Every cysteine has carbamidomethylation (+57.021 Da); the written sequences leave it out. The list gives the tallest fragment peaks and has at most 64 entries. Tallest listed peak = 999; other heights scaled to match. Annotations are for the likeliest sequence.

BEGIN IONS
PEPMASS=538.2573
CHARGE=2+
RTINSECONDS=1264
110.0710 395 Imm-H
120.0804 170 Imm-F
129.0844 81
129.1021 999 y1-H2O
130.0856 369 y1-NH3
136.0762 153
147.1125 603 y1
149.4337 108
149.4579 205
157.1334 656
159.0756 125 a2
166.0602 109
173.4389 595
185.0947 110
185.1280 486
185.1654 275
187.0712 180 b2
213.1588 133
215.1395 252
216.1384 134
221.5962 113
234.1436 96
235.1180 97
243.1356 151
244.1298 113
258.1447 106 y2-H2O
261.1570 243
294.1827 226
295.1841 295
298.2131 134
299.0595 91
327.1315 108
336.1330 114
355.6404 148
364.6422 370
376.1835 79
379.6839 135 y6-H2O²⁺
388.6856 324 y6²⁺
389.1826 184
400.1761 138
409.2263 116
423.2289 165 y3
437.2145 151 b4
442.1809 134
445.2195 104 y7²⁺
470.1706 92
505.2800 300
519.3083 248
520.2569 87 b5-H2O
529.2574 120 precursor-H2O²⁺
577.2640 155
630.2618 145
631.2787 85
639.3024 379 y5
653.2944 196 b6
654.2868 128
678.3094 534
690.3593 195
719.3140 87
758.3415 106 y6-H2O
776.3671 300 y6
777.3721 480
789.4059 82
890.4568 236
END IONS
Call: GEIHTDFEK (98%)
Monoisotopic mass: 1074.4982 Da
Precursor error: +1.7 ppm
Matched intensity: 36%
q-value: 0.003
Source protein: Ribosome-binding ATPase YchF (ychF, D5RB30)
Precursor neutral mass: 1074.500 Da
Termini: one end was not made by the enzyme

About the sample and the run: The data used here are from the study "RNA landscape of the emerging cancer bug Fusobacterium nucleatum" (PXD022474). The sample material stems from Fusobacterium nucleatum subsp. nucleatum ATCC 23726. Recorded for this sample: strain: ATCC 23726. Proteins were subjected to digestion with trypsin. Fragment spectra were generated by HCD and measured on Orbitrap Fusion.